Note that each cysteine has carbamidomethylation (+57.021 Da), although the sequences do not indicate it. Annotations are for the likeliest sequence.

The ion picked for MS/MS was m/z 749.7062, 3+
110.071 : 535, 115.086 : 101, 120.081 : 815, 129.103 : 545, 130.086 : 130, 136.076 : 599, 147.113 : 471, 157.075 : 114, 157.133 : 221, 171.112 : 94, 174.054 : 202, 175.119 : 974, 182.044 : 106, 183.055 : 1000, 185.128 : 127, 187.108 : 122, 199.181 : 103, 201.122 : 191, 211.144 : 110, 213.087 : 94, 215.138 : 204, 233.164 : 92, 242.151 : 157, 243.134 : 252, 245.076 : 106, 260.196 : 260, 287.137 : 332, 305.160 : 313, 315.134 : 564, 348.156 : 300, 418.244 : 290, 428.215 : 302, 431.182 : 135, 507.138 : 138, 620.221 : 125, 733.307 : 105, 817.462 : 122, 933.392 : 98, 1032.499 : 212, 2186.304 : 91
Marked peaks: y1 +K at 147.113, y2 +L at 260.196, y7 at 817.462, b4 at 507.138, b5 +L at 620.221, b6 +L at 733.307, y1-H2O at 129.103, y1-NH3 at 130.086
Shortlist:
1) DM(ox)DELLQALEGAQSEVEILK (confidence 90%)
Modified residues: oxidation on M2
Theoretical neutral mass: 2246.0988 Da
Precursor error: -0.9 ppm

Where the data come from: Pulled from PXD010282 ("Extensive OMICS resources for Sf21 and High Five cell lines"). The study's record names Spodoptera frugiperda and Trichoplusia ni. Conditions of this sample: strain: Sf21; material: cells; extract: tryptic peptides, high pH reversed-phase prefractionated; method: MaxQuant Andromeda peak list, HCD FTMS. The peptides come from proteins digested with trypsin. Note that fragments of known charge are reported as if singly charged.